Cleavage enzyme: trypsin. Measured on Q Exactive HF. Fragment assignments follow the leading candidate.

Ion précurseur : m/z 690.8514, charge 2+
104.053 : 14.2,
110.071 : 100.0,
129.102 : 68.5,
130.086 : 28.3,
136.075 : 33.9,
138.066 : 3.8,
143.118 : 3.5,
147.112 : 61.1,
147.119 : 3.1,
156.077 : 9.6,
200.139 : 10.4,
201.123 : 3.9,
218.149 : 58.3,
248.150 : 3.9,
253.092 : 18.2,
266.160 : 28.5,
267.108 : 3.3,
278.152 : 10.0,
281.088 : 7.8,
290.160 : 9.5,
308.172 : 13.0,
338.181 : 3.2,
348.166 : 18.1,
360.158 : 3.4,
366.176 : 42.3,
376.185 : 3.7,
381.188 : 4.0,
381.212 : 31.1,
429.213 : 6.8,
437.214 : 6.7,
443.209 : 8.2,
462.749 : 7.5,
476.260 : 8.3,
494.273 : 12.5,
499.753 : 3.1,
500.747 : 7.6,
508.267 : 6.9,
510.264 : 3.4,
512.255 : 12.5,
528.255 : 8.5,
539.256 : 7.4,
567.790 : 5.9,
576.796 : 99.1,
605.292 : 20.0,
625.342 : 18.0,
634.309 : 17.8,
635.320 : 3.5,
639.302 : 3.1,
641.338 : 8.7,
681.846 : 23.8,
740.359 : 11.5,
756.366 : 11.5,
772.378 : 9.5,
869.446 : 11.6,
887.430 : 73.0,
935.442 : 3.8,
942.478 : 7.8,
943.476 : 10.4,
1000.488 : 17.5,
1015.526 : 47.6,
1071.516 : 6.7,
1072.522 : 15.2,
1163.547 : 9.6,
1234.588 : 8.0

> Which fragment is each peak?
147.112 is y1 +K; 218.149 is y2 +A; 381.212 is y3 +Y; 512.255 is y4 +M; 625.342 is y5 +L; 740.359 is y6 +D; 887.430 is y7 +F; 1015.526 is y8 +K; 508.267 is y8++; 576.796 is y9++ +H; 634.309 is y10++ +D; 366.176 is b3 +LDH; 494.273 is b4 +K; 641.338 is b5 +F; 756.366 is b6 +D; 869.446 is b7 +L; 1000.488 is b8 +M; 500.747 is b8++; 1163.547 is b9 +Y; 1234.588 is b10 +A; 129.102 is y1-H2O; 130.086 is y1-NH3; 200.139 is y2-H2O; 499.753 is y8-NH3++; 567.790 is y9-H2O++; 348.166 is b3-H2O; 476.260 is b4-H2O; 201.123 is a2; 338.181 is a3; 681.846 is precursor-H2O++; 253.092 is internal-DH; 266.160 is internal-HK; 360.158 is internal-DLM; 376.185 is internal-FDL; 381.188 is internal-DHK; 528.255 is internal-DHKF; 104.053 is imm(M); 110.071 is imm(H); 136.075 is imm(Y)

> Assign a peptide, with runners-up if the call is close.
1. LDHKFDLMYAK [99%]

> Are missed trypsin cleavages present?
1 left uncut: after K4.

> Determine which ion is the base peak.
The m/z 110.071 peak is imm(H), meaning the immonium ion of histidine.